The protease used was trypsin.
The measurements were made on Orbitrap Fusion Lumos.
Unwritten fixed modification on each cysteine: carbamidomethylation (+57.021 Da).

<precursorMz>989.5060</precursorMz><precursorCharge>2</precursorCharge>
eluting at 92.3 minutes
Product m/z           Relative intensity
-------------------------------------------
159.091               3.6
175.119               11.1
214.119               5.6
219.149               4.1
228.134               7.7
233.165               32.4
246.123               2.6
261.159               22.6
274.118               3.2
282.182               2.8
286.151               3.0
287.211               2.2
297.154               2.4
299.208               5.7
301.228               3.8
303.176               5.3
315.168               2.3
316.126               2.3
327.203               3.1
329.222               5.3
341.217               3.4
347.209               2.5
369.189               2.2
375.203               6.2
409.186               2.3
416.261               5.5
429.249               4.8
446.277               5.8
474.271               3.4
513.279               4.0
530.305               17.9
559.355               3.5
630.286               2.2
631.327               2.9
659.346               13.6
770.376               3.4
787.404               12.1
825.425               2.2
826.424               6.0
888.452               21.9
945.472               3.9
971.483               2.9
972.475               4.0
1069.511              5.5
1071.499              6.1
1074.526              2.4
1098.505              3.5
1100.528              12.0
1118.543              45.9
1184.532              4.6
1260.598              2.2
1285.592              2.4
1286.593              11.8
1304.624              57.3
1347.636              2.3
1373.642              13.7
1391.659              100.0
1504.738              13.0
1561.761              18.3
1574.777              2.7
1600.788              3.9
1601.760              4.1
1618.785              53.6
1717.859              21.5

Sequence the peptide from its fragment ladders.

Given a precursor m/z of 989.5060 and a charge of 2+, the neutral mass equals 1976.997 Da.

We read the y series from the C-terminus, starting from water plus a proton (19.018):
y1 175.119: +156.101 = R
y2 303.176: +128.057 = Q
y3 416.261: +113.085 = L/I
y4 530.305: +114.044 = N
y5 659.346: +129.041 = E
y6 787.404: +128.058 = Q
y7 888.452: +101.048 = T
y9 1118.543: +230.091 = tentatively E + T, or M + V, order unknown
y10 1304.624: +186.081 = W
y11 1391.659: +87.035 = S
y12 1504.738: +113.079 = L/I
y13 1561.761: +57.023 = G
y14 1618.785: +57.024 = G
y15 1717.859: +99.074 = V
Last y ion to MH+: 260.15 = tentatively F + L/I, order unknown

b ladder as read from the N-terminus, with a proton (1.007) as the base:
b2 261.159: +260.152 = tentatively F + L/I, order unknown
b? 474.271: +213.112 = tentatively G + R, or N + V, order unknown

So far the sequence reads <gap 260.152>VGGLSW<gap 230.091>TQENLQR, with masses in place of the unread parts. L stands for leucine or isoleucine, which have the same mass.

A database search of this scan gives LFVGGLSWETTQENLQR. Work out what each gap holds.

260.152: LF, 260.152 by calculation
230.091: ET, 230.090 by calculation
Total: 1976.996 Da calculated, 1976.997 Da from the precursor.

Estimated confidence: 0.99
Assigned peaks:
175.119: y1
303.176: y2
416.261: y3
530.305: y4
659.346: y5
787.404: y6
888.452: y7
1118.543: y9
1304.624: y10
1391.659: y11
1504.738: y12
1561.761: y13
1618.785: y14
1717.859: y15
261.159: b2
474.271: b5
286.151: y2-NH3
513.279: y4-NH3
770.376: y6-NH3
972.475: y8-NH3
1100.528: y9-H2O
1373.642: y11-H2O
1601.760: y14-NH3
233.165: a2
446.277: a5
214.119: VGG internal
228.134: NL internal
246.123: SW-CO internal
274.118: SW internal
315.168: GGLS internal
316.126: WE internal
327.203: VGGL internal
159.091: Imm-W